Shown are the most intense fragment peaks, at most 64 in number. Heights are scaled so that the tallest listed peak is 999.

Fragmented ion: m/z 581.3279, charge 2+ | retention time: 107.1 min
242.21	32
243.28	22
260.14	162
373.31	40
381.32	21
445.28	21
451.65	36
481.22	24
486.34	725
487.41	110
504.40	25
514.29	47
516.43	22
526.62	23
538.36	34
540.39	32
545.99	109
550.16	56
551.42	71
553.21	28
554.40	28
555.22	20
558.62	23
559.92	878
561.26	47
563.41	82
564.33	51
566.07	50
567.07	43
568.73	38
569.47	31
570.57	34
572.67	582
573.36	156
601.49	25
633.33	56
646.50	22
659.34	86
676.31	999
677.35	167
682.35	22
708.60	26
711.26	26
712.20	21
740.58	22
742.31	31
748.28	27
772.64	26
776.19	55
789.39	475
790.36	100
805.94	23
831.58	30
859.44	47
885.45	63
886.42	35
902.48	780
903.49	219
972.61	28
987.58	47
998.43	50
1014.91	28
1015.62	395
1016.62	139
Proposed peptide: [+43.0058]-MRMVDIIIK (confidence 0.80)
Measured neutral mass: 1160.641 Da
Explained peaks: 260.14: y2; 373.31: y3; 486.34: y4; 601.49: y5; 831.58: y7; 561.26: b4; 676.31: b5; 789.39: b6; 902.48: b7; 1015.62: b8; 242.21: y2-H2O; 445.28: b3-NH3; 659.34: b5-NH3; 885.45: b7-NH3; 998.43: b8-NH3; 572.67: parent-H2O++; 487.41: y4 iso1; 677.35: b5 iso1; 790.36: b6 iso1; 886.42: b7-NH3 iso1; 903.49: b7 iso1; 1016.62: b8 iso1

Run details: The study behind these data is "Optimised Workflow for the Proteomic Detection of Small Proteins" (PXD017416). Species sampled: Bacillus subtilis subsp. subtilis str. 168. Experimental condition: strain: 168 trp+; material: cells; extract: Lys-C digest; method: LTQ Orbitrap Elite, CID. Fragmented using CID. The fragment scans are low resolution (about ±0.5 m/z).